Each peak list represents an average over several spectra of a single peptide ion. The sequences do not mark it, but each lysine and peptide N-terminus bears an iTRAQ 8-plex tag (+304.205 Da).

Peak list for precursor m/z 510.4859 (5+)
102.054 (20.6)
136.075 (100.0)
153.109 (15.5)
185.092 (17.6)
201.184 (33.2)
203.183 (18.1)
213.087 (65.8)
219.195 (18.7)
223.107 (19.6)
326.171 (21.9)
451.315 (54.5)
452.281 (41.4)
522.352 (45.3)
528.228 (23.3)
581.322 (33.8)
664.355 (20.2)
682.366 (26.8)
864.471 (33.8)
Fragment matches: {"Imm-E": 102.054, "Imm-Y": 136.075, "internal PD-CO": 185.092, "internal PD": 213.087, "internal LPD": 326.171, "y(1)": 451.315, "b(1)": 452.281, "y(2)": 522.352, "internal PDLSD": 528.228, "b(2)": 581.322, "b(3)-H2O": 664.355, "b(3)": 682.366, "b(5)-H2O": 864.471}
Interpretation: FETLSYLPDLSDVELAK (confidence 0.90)
Molecular formula: C103[13C]14H186N24[15N]2O36 | Calculated mass: 2547.3933 Da | Share of listed intensity explained: 83% | Cleavages seen: 5 of 16 | Order taken from the database: L4-L15

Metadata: The biological material was derived from Arabidopsis thaliana. MS2 fragmentation method: HCD.